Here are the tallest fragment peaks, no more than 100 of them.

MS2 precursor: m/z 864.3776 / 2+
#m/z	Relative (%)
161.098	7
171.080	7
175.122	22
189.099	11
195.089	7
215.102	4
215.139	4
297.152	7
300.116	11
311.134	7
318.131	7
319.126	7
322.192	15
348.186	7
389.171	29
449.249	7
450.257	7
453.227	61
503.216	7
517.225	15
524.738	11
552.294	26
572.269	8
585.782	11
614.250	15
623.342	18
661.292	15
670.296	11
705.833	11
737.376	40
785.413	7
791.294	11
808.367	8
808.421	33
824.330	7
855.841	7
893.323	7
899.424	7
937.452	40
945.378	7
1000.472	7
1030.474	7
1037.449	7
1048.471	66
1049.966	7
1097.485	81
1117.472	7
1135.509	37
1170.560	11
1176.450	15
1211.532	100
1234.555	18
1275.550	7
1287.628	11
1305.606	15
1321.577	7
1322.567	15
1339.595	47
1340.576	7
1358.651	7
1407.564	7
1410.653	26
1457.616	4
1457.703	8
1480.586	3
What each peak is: 175.122: y1; 300.116: b3-H2O; 318.131: b3; 322.192: y2; 389.171: b4; 453.227: y3; 517.225: b5; 552.294: y4; 614.250: b6-NH3; 623.342: y5; 661.292: y11-H2O++; 670.296: y11++; 737.376: y6; 791.294: b7; 808.421: y7; 937.452: y8; 1097.485: y9; 1176.450: b11; 1211.532: y10; 1275.550: b12; 1321.577: y11-H2O; 1322.567: y11-NH3; 1339.595: y11; 1410.653: y12
Peptide call: STEAQNC(+57.02)EANAVMFR
Match probability: 99%
Molecular formula: C69H110N22O26S2; Calculated mass: 1726.7403 Da; Mass error: +0.2 ppm; Share of listed intensity explained: 62%; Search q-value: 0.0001; Protein match: 3-oxo-Delta(4,5)-steroid 5-beta-reductase (CEY00_Acc21071, A0A2R6Q5W0); Position in protein: 110-124; Protein's organism: Actinidia chinensis; Measured neutral mass: 1726.741 Da; Stretches of unproven order: S1-E3
Looks chimeric with: STLAGHSGYVNTVAVSPDGSLC(+57.02)ASGGK (3+), giving 348.186: y4; 1048.471: y11; 1135.509: y12; 1287.628: b13; 1305.606: y14

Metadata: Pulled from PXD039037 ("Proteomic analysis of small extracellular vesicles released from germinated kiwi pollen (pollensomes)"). Material from Actinidia chinensis was analysed. Conditions of this sample: material: extracellular vesicles from pollen; treatment: germinated pollen; medium: germination medium (10% sucrose, boric acid, calcium nitrate). The peptides come from proteins digested with trypsin. MS instrument: TripleTOF 6600.